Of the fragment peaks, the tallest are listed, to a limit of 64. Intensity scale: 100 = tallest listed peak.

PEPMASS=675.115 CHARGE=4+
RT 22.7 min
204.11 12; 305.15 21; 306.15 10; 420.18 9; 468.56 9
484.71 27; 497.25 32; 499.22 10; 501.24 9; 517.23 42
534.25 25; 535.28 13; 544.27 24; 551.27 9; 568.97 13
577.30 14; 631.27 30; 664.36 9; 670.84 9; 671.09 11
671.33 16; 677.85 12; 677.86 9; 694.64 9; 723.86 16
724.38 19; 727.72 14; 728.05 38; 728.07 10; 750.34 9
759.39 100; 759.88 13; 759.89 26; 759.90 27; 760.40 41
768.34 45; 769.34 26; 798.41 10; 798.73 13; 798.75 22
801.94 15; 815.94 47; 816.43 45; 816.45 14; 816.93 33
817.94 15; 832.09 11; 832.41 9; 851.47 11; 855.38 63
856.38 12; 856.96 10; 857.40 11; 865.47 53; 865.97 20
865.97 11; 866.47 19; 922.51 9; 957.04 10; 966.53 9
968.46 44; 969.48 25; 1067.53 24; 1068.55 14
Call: VADRSRLAKASGAYAIVISHNPDTGK, probability 99%
Mods: none
Monoisotopic mass: 2696.4358 Da
Intensity explained: 52%
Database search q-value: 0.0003
Peaks accounted for: 204.11 [y2]; 305.15 [y3]; 420.18 [y4]; 484.71 [y9++]; 499.22 [y5-H2O or b9++]; 517.23 [y5]; 544.27 [y16+++ or b16+++]; 631.27 [y6]; 670.84 [prec-H2O++++]; 723.86 [b14++ or y21+++]; 728.05 [b21+++]; 750.34 [y7-H2O or b15-H2O++]; 759.39 [b15++]; 768.34 [y7]; 769.34 [y7 isotope]; 798.41 [b7]; 816.43 [b16++]; 855.38 [y8]; 856.38 [y8 isotope]; 865.47 [b17++]; 922.51 [b18++]; 968.46 [y9]; 969.48 [y9 isotope]; 1067.53 [y10]

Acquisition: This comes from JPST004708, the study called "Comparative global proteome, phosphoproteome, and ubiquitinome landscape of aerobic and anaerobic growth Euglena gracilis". The sample comes from Euglena gracilis. The sample: strain: NIES-48; material: cells; treatment: aerobic; medium: nitrogen-free modified Cramer-Myers medium pH 3.5; extract: K-epsilon-GG ubiquitin remnant peptide enrichment; method: timsTOF HT, 60 min gradient, DDA. Proteins were digested with trypsin. Fragment masses are of low resolution, good to about 0.5 m/z.